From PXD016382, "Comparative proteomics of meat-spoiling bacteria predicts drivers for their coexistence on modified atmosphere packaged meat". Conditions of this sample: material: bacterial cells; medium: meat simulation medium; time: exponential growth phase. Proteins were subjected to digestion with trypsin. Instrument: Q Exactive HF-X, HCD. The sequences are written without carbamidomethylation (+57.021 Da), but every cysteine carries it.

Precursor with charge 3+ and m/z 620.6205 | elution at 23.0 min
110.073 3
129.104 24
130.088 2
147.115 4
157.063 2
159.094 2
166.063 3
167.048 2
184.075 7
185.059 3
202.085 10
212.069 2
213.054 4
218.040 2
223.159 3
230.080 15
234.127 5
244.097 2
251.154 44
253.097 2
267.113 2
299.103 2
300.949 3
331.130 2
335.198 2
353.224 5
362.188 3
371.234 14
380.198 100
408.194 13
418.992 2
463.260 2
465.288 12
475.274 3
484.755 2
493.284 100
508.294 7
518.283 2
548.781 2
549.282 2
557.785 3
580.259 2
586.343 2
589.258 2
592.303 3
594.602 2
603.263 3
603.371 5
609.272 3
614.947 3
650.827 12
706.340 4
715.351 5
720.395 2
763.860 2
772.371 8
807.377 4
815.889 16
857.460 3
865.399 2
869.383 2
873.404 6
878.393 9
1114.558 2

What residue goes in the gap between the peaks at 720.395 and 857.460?
The spacing comes out at 137.065. That corresponds to histidine (H), residue mass 137.059.

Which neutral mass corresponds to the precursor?
1858.840 Da, found by subtracting 1.00728 from the m/z and multiplying the difference by 3.

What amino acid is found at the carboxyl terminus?
K, lysine.

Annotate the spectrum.
147.115 = y1 +K, 335.198 = y3 +ST, 463.260 = y4 +Q, 592.303 = y5 +E, 720.395 = y6 +K, 857.460 = y7 +H, 1114.558 = y9 +EQ, 557.785 = y9++, 650.827 = y10++ +W, 715.351 = y11++ +E, 772.371 = y12++ +N, 815.889 = y13++ +S, 873.404 = y14++ +D, 230.080 = b2 +ND, 129.104 = y1-H2O, 130.088 = y1-NH3, 484.755 = y8-NH3++, 548.781 = y9-H2O++, 706.340 = y11-H2O++, 763.860 = y12-NH3++, 807.377 = y13-NH3++, 212.069 = b2-H2O, 213.054 = b2-NH3, 299.103 = b3-H2O, 202.085 = a2, 614.947 = prec-NH3+++, 331.130 = int SNE, 110.073 = immonium H, 159.094 = immonium W, 549.282 = y9-H2O++ iso1

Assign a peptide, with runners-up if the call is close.
NDSNEWEQHKEQSTK (prob. 0.99)

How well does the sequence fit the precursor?
The calculated m/z equals 620.6100; accordingly, the error equals +16.9 ppm.

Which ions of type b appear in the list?
b2.

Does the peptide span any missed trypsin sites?
The number of missed sites is 1: after K10.

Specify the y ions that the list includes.
y1, y3, y4, y5, y6, y7, y9, y10, y11, y12, y13 and y14.